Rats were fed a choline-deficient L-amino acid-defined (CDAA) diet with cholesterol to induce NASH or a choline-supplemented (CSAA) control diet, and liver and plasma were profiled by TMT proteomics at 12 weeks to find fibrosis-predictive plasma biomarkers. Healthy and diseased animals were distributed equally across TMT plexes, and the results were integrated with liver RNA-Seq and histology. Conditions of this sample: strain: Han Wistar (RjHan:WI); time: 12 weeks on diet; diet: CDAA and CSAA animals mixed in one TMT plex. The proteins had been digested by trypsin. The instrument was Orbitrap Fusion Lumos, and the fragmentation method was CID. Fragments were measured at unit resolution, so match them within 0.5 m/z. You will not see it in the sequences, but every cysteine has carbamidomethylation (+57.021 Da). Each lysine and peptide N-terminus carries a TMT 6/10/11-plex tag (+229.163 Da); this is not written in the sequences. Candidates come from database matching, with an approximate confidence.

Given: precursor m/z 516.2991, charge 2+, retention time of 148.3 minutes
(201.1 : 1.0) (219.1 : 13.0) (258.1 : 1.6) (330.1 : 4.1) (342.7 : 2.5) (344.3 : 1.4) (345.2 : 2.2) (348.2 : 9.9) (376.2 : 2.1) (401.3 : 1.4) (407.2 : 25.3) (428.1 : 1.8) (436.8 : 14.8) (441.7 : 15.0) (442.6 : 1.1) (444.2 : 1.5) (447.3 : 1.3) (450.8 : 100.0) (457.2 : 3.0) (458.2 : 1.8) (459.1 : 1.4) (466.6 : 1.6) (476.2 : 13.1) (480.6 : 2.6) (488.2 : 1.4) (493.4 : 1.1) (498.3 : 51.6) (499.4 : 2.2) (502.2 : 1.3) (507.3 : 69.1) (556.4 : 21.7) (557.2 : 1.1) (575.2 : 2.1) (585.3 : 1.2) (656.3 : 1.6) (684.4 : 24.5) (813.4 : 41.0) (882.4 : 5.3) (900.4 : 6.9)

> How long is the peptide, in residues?
The peptide is 7 residues long.

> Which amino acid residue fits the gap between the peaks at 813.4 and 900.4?
Measured gap 87.0 versus residue mass 87.0: a match to serine (S).

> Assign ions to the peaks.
[(219.1, "y2"), (330.1, "y3-H2O"), (348.2, "y3"), (457.2, "b2"), (476.2, "y4"), (507.3, "precursor-H2O(2+)"), (556.4, "b3"), (575.2, "y5"), (684.4, "b4"), (813.4, "b5"), (882.4, "b6-H2O"), (900.4, "b6")]

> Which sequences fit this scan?
NLVQESL
Match confidence: 99%
Close rivals: none

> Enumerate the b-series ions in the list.
b2, b3, b4, b5 and b6.